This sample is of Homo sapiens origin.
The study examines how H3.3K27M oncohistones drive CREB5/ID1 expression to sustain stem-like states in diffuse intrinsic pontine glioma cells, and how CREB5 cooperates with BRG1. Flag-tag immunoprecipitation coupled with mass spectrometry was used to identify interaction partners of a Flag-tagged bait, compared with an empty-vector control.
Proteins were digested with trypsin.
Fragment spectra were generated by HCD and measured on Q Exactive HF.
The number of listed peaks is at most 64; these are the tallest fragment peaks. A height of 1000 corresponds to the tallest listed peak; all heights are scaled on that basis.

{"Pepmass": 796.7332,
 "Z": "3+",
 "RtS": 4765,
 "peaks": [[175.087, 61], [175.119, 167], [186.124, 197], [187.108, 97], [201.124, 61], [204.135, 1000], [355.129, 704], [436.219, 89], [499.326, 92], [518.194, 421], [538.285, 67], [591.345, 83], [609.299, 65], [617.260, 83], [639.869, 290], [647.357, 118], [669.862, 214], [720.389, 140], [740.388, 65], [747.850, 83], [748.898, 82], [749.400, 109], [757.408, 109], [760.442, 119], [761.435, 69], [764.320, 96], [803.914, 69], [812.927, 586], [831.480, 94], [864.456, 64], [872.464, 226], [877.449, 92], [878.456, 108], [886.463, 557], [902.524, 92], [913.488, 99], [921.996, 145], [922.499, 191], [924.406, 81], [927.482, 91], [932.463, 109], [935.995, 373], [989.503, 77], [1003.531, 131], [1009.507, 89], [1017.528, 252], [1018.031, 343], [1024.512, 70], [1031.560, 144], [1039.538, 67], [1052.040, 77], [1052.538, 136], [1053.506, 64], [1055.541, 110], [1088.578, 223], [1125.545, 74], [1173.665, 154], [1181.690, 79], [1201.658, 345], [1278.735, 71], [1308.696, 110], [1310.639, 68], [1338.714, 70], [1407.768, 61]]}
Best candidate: RTELFIAAEGIHTGQFVYC(+47.98)GK [probable]
Elemental formula: C106H162N28O33S
Mass error: +8.3 ppm
Bonds covered: 15 of 20
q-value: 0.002
Organism: Homo sapiens
Observed mass: 2387.178 Da
Order not fixed by the main ion series: R1-F5, G20-K21
Peak labels: 204.135 -> y2; 355.129 -> y3; 812.927 -> b15^2; 886.463 -> b16^2; 518.194 -> y4; 935.995 -> b17^2; 1201.658 -> b11; 1018.031 -> b18^2 13C; 1017.528 -> b18^2; 1088.578 -> b10; 669.862 -> b12^2; 186.124 -> y2-H2O; 1173.665 -> a11; 1031.560 -> b9; 720.389 -> b13^2; 760.442 -> b6; 647.357 -> b5; 749.400 -> b14^2 13C; 187.108 -> y2-NH3; 764.320 -> y6; 831.480 -> b7; 877.449 -> b16-H2O^2; 902.524 -> b8; 927.482 -> b17-NH3^2; 617.260 -> y5; 748.898 -> b14^2; 1338.714 -> b12; 803.914 -> b15-H2O^2; 740.388 -> b14-NH3^2